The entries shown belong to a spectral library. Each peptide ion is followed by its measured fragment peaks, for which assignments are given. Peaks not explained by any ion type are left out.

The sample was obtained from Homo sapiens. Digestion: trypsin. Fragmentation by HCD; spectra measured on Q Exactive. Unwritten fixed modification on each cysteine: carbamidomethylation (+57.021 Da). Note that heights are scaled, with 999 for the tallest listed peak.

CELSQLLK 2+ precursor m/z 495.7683
133.043 [389] a1
147.112 [351] y1
260.196 [256] y2
262.084 [554] a2
290.079 [507] b2
486.761 [273] parent-H2O^2
588.369 [587] y5
701.452 [999] y6
Assignment confidence: very high

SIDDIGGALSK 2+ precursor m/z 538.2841
129.102 [77] y1-H2O
130.086 [37] y1-NH3
147.113 [57] y1
173.128 [999] a2
201.123 [293] b2
234.144 [54] y2
316.149 [55] b3
347.228 [43] y3
431.177 [103] b4
475.290 [31] y5
532.310 [299] y6
645.394 [109] y7
760.420 [86] y8
875.447 [575] y9
Assignment confidence: very high

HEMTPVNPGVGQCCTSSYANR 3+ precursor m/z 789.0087
110.072 [87] imm(H)
155.082 [149] internal PG
175.119 [135] y1
254.150 [127] internal PGV
267.110 [123] b2
289.162 [150] y2
311.171 [183] internal PVN
360.199 [199] y3
405.182 [95] b7^2
439.232 [123] internal PGVGQ
445.191 [307] b8-NH3^2
481.186 [144] b4-H2O
482.227 [173] b9^2
499.196 [297] b4
523.263 [130] y4
559.720 [117] y9^2
610.298 [155] y5
614.746 [90] y10-H2O^2
695.320 [362] b6
697.326 [319] y6
770.323 [131] y14-NH3^2
778.834 [928] y14^2
781.353 [97] y7-NH3
791.348 [175] b7-H2O
792.340 [91] b7-NH3
798.378 [275] y7
809.361 [999] b7
958.404 [302] y8
963.436 [274] b9
1062.507 [222] b10
1118.440 [401] y9
1246.490 [110] y10
1303.517 [527] y11
Assignment confidence: very high